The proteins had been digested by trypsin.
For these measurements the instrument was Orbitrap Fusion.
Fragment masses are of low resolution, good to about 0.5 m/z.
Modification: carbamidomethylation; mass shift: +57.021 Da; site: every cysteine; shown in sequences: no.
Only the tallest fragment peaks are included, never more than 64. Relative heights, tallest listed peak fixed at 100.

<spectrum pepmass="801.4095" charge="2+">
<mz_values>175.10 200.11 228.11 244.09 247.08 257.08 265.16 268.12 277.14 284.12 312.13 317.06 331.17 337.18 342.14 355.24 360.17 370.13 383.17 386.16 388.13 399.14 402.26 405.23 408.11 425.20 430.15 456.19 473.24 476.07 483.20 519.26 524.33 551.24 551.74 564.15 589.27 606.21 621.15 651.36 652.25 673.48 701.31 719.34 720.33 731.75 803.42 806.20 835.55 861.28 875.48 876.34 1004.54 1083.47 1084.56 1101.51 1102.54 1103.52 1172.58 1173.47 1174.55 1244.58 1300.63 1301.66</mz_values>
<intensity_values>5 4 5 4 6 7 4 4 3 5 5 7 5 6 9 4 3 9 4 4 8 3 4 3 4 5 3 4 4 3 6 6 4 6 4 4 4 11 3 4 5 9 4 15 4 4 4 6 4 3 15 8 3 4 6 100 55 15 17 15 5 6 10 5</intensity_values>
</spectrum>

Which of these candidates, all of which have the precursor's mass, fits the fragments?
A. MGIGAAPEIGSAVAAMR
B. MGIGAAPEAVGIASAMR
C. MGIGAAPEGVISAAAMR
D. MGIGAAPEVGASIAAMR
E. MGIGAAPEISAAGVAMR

Result: C, MGIGAAPEGVISAAAMR. b and y ions with a match: 8 for A, 9 for B, 12 for C, 9 for D and 9 for E.

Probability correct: 0.99
Peak annotations:
ion	m/z
y1	175.10
b3-18	284.12
a4	331.17
b4-17	342.14
y3-17	360.17
a5	402.26
a6	473.24
b6-18	483.20
y5	519.26
y11^2+	551.24
y6-17	589.27
y6	606.21
y7-18	701.31
y7	719.34
y7 13C	720.33
y9	875.48
y9 13C	876.34
y10	1004.54
y11-17	1084.56
y11	1101.51
y11 13C	1102.54
y12	1172.58
y12 13C	1173.47
y14	1300.63
y14 13C	1301.66